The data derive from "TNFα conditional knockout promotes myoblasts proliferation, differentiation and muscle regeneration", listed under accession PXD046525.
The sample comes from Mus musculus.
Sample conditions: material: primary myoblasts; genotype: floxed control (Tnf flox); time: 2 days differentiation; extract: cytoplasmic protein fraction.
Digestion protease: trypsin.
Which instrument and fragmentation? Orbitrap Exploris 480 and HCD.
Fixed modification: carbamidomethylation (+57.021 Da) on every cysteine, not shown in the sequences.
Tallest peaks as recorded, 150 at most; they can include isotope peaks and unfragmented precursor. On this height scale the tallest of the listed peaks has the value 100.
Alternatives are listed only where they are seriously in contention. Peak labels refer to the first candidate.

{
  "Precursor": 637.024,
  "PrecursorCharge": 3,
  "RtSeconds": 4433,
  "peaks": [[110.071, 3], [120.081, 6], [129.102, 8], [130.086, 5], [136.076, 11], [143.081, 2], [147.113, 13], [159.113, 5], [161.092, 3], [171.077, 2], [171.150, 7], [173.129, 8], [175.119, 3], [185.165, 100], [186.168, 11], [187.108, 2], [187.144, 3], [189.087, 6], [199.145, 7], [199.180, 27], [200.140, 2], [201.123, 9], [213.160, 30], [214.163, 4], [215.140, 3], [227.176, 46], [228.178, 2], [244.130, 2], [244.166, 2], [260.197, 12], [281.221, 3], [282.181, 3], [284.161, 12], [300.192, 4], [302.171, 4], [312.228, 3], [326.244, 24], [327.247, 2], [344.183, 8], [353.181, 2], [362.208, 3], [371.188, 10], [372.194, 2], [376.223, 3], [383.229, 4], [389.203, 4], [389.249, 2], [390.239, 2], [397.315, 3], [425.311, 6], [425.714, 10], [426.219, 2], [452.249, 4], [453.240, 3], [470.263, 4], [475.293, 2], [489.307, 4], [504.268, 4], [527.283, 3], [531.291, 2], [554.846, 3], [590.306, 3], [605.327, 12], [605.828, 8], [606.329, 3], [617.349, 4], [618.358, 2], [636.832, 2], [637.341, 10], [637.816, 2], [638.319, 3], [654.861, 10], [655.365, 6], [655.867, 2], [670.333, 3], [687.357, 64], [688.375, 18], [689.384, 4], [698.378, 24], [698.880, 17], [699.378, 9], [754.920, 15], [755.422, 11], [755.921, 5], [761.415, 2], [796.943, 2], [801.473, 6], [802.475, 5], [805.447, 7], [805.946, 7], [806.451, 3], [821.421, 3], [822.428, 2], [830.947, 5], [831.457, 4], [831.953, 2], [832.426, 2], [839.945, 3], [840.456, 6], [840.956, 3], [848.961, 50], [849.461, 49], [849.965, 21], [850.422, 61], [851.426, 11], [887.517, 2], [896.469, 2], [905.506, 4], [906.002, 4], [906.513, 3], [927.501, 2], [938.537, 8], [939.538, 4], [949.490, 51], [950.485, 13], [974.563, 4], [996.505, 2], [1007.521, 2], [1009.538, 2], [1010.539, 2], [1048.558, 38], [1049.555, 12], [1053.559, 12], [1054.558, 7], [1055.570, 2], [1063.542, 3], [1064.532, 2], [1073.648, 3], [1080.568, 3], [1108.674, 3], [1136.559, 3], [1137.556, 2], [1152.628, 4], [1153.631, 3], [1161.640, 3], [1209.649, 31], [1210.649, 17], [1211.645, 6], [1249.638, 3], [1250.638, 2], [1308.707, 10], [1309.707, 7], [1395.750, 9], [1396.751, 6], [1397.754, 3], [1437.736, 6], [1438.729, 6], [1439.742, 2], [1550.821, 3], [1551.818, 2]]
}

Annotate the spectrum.
110.07 imm. H
129.10 y1-H2O
130.09 y1-NH3
147.11 y1
159.11 int(SV-CO)
161.09 int(ST-CO)
171.08 int(ST-H2O)
173.13 int(IS-CO)
185.17 a2
186.17 a2 isotope
187.11 int(SV)
187.14 int(TL-CO)
189.09 int(ST)
201.12 int(IS)
213.16 b2
214.16 b2 isotope
215.14 int(TL)
244.13 int(SVG)
260.20 y2
282.18 b3-H2O
284.16 int(IST-H2O)
300.19 b3
302.17 int(IST)
383.23 b4-H2O
389.20 int(STLS)
504.27 y4
527.28 y9++
605.33 y11++
605.83 y11++ isotope
606.33 y11++ 2nd isotope
617.35 y5
618.36 y5 isotope
654.86 y12++
655.37 y12++ isotope
655.87 y12++ 2nd isotope
698.38 y13++
698.88 y13++ isotope
699.38 y13++ 2nd isotope
754.92 y14++
755.42 y14++ isotope
755.92 y14++ 2nd isotope
801.47 y7
802.48 y7 isotope
805.45 y15++
805.95 y15++ isotope
806.45 y15++ 2nd isotope
848.96 y16++
849.46 y16++ isotope
849.97 y16++ 2nd isotope
905.51 y17++
906.00 y17++ isotope
938.54 y8
939.54 y8 isotope
1053.56 y9
1054.56 y9 isotope
1055.57 y9 2nd isotope
1152.63 y10
1153.63 y10 isotope
1209.65 y11
1210.65 y11 isotope
1211.65 y11 2nd isotope
1308.71 y12
1309.71 y12 isotope
1395.75 y13
1396.75 y13 isotope
1397.75 y13 2nd isotope

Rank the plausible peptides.
VISTLSVGVDHLALDEIK
How sure: very high, 99%
Next best: none
Another precursor seems to contribute: LLVVYPWTQR [z=2] - y1 175.12, b2 227.18, b3 326.24, b4 425.31, y4 590.31, y5 687.36, y6 850.42, y7 949.49, y8 1048.56, y9 1161.64